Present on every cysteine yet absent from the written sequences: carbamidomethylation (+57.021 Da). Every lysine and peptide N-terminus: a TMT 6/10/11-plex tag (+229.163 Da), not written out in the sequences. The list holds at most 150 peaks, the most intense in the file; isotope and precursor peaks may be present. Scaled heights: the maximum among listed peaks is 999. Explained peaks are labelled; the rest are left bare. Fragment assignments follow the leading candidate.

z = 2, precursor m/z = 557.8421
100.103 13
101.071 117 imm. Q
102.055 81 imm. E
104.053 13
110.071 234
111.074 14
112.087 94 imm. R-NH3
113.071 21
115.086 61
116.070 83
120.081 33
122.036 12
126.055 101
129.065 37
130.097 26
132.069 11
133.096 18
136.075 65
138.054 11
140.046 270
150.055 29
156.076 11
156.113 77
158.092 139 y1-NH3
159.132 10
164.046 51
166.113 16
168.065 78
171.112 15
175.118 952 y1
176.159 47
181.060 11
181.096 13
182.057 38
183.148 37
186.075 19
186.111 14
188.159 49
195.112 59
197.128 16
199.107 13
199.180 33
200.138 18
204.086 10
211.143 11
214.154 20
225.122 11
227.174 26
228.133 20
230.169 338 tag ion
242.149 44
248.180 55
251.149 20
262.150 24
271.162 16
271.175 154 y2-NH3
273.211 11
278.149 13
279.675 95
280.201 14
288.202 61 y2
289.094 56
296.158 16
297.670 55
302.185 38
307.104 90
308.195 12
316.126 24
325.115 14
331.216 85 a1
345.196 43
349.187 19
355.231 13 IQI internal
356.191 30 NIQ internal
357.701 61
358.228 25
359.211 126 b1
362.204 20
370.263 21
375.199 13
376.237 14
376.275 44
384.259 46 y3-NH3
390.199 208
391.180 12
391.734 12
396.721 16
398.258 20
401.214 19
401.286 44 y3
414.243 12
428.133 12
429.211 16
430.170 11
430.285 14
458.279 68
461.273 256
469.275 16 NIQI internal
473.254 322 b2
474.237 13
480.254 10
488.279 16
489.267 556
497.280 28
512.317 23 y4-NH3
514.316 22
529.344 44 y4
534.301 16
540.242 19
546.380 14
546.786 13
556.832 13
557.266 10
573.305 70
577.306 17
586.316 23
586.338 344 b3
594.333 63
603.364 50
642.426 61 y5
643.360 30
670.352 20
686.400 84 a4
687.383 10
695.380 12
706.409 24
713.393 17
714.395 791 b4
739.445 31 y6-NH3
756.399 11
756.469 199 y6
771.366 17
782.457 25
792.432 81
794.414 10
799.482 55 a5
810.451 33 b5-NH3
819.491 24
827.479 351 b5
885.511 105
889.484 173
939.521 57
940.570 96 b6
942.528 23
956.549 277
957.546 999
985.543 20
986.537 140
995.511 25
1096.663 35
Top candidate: ENIQILR (almost certain, 99%)
Molecular formula: C46[13C]4H88N13[15N]O14
Calculated monoisotopic mass: 1113.6709 Da
Share of listed intensity explained: 43%
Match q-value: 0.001
Organism: Nematostella vectensis
Stretches of unproven order: none

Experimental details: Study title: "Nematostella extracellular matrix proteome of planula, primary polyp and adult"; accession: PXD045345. Sample source (organism): Nematostella vectensis. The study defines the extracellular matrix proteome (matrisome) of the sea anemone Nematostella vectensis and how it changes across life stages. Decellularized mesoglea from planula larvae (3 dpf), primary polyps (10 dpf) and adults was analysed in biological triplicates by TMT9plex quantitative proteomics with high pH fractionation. Experimental condition: material: decellularized mesoglea (extracellular matrix). The proteins underwent trypsin digestion. MS used: Q Exactive.